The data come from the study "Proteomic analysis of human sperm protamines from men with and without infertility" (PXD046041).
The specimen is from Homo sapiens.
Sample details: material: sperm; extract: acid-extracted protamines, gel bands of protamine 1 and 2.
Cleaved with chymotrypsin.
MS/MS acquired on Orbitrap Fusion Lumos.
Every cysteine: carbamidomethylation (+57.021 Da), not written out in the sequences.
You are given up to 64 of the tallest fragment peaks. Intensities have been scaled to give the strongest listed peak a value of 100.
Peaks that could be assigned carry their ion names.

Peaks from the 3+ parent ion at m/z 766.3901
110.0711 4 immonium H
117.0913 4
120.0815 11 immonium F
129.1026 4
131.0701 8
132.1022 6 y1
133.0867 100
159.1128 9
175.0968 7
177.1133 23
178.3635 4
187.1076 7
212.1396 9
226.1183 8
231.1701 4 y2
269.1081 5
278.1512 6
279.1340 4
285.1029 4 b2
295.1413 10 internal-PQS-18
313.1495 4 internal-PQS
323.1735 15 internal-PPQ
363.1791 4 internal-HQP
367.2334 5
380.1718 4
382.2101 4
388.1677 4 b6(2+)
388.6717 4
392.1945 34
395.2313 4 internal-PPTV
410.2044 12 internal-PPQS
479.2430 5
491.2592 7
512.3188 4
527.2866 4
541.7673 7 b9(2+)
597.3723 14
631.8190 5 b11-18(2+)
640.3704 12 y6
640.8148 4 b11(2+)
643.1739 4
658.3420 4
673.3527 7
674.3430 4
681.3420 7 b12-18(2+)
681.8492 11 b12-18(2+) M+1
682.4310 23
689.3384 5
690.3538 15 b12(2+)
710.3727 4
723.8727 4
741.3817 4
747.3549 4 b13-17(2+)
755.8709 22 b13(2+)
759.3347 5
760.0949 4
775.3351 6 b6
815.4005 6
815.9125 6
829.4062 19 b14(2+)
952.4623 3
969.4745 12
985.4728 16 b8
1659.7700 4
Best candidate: M[+15.9949]HQPHQPLPPTVMFPPQSVL (prob. 98%)
Chemical formula: C105H161N27O27S2; Calculated mass: 2296.1497 Da; Precursor error: -0.5 ppm; From protein: Beta-casein (CSN2, P02666); Taxon: Bos taurus; Neutral mass: 2296.148 Da